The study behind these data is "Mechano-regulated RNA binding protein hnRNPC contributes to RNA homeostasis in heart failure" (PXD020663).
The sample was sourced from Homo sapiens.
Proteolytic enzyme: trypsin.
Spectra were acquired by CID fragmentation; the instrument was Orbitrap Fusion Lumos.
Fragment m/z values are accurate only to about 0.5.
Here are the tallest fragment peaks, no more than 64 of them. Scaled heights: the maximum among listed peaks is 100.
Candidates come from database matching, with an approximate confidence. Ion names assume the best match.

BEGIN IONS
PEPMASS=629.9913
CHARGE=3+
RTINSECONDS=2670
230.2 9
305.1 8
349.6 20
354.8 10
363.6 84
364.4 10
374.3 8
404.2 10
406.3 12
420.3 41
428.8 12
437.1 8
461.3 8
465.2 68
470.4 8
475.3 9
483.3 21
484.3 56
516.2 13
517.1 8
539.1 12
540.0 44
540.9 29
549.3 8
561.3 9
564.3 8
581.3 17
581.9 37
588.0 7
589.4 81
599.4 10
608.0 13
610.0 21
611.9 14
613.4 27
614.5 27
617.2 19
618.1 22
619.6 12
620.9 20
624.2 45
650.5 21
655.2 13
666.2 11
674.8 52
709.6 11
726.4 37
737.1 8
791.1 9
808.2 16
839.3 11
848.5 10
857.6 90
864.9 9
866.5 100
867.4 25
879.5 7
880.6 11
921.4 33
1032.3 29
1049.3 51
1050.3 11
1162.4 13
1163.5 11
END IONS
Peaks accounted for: y(4) (540.0); y(5) (655.2); y(6) (808.2); y(7) (921.4); y(8) (1049.3); y(9) (1162.4); y(9)^2+ (581.9); y(10)^2+ (650.5); b(1) (404.2); b(3) (589.4); b(4) (726.4); b(4)^2+ (363.6); b(5) (839.3); b(5)^2+ (420.3); b(6)^2+ (484.3); b(8)^2+ (617.2); b(9)^2+ (674.8); b(12)^2+ (857.6); b(6)-H2O^2+ (475.3); b(12)-H2O^2+ (848.5); a(3) (561.3); precursor-H2O^3+ (624.2); y(8) 13C (1050.3); y(9) 13C (1163.5)
Possible identities:
1. (+304.21)-VGQHLQLH(+15.99)DSYDR, probability 0.90
PTMs: a TMTpro tag on the N-terminus and oxidation on H8 | Calculated monoisotopic mass: 1886.9560 Da | Precursor mass error: -2.1 ppm | Share of listed intensity explained: 54% | Protein match: Myosin-binding protein C, cardiac-type (MYBPC3, Q14896) | Organism: Homo sapiens | Order not shown by the fragments: G2-Q3, S10-D12